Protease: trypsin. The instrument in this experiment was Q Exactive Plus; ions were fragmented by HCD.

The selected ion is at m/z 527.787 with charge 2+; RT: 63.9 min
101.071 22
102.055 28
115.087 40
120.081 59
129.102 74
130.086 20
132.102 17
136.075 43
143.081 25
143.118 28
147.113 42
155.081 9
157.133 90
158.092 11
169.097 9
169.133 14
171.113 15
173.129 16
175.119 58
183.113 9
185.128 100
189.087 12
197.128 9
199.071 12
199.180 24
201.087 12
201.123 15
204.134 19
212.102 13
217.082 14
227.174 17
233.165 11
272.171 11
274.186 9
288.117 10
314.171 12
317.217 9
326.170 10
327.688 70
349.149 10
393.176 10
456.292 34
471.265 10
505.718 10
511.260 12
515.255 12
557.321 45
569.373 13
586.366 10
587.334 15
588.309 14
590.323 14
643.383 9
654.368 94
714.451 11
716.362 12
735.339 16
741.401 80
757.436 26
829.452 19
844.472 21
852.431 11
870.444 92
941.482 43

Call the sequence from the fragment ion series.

Precursor record: m/z 527.787 | charge 2+ | neutral mass 1053.559 Da.

y ions in order from the C-terminus, measured from water plus a proton (19.018):
y1 175.119: +156.101 = R
y2 274.186: +99.067 = V
y4 557.321: +283.135 = a mass that would fit P + W
y5 654.368: +97.047 = P
y6 741.401: +87.033 = S
y7 870.444: +129.043 = E
y8 941.482: +71.038 = A
Subtracting the last y ion from MH+: 113.08 = L/I

Start at 1.007 (a proton) and follow the b series from the N-terminus:
b2 185.128: +184.121 = a mass that would fit A + L/I
b3 314.171: +129.043 = E

What the steps support is LAESP[gap 283.135]VR; they leave the rest open. Mass does not tell L from I, so L stands for either.

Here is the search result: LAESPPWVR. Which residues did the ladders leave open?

283.135: PW, 283.132 by calculation
The whole peptide comes to 1053.561 Da, against 1053.559 measured.

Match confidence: very strong, 99%
Ion assignments: 102.06 E immonium, 157.13 a_2, 158.09 y_1-17, 175.12 y_1, 185.13 b_2, 189.09 int ES-28, 199.07 int ES-18, 201.09 int AE, 217.08 int ES, 274.19 y_2, 288.12 int AES, 314.17 b_3, 327.69 y_5^2, 557.32 y_4, 654.37 y_5, 741.40 y_6, 852.43 y_7-18, 870.44 y_7, 941.48 y_8